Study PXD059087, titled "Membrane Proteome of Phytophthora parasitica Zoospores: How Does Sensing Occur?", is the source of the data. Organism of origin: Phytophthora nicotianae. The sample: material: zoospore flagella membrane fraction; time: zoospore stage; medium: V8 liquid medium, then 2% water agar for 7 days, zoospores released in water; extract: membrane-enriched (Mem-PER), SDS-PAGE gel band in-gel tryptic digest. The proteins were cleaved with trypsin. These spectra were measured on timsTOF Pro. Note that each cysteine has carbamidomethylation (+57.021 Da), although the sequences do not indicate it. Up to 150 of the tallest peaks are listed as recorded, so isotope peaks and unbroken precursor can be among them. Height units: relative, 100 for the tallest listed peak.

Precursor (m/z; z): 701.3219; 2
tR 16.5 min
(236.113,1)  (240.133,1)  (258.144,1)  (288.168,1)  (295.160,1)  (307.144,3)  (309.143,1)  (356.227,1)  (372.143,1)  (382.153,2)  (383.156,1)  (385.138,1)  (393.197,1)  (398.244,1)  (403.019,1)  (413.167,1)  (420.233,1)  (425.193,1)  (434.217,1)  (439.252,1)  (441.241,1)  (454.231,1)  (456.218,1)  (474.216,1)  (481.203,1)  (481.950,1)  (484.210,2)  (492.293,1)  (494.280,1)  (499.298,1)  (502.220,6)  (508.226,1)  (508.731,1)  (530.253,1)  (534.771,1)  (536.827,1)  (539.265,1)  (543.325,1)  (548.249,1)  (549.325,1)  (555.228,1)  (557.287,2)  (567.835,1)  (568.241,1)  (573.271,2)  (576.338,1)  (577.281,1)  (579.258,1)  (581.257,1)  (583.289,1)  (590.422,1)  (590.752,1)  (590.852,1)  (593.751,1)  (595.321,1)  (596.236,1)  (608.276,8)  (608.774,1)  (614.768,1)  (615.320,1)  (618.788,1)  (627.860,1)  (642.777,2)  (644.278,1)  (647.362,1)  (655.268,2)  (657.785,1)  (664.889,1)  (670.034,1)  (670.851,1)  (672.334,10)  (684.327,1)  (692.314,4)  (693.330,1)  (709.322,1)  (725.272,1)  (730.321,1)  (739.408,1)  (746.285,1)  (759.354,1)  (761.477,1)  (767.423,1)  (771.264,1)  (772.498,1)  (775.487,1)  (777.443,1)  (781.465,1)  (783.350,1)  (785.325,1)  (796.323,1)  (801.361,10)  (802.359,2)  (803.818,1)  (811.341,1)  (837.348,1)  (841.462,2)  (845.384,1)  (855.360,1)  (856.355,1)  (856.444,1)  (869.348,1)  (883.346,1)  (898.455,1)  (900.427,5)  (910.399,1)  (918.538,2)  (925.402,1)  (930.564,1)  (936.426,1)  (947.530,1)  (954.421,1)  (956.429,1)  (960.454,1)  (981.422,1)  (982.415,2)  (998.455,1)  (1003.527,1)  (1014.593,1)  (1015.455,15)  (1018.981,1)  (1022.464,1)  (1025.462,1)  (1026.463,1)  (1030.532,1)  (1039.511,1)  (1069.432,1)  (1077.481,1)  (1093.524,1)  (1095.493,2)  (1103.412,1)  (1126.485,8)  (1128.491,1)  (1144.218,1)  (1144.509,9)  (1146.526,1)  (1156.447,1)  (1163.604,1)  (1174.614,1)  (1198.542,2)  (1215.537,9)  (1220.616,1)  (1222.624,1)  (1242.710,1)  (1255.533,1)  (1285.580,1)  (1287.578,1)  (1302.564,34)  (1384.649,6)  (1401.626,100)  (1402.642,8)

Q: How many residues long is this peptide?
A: 12 residues in total.

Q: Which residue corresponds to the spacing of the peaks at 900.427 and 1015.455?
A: The gap is 115.028, which matches aspartate (D), residue mass 115.027.

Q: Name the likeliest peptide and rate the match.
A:
1. VSAEDVEDHICK (99%)

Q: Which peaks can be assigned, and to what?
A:
mz,ion
307.14,y2 +CK
420.23,y3 +I
557.29,y4 +H
801.36,y6 +ED
900.43,y7 +V
1015.46,y8 +D
508.23,y8^2+
1144.51,y9 +E
1215.54,y10 +A
608.28,y10^2+
1302.56,y11 +S
258.14,b3 +VSA
502.22,b5 +ED
730.32,b7 +VE
982.42,b9 +DH
1095.49,b10 +I
548.25,b10^2+
1255.53,b11 +C
783.35,y6-H2O
1126.49,y9-H2O
642.78,y11-H2O^2+
240.13,b3-H2O
484.21,b5-H2O
1077.48,b10-H2O
954.42,a9
692.31,p-H2O^2+
481.20,int(VEDH)
608.77,y10^2+ iso1
802.36,y6 iso1

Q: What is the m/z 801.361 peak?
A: The m/z 801.361 peak is y6, meaning the last 6 residues (EDHICK), charge 1+.

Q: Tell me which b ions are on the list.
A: b3, b5, b7, b9, b10 and b11.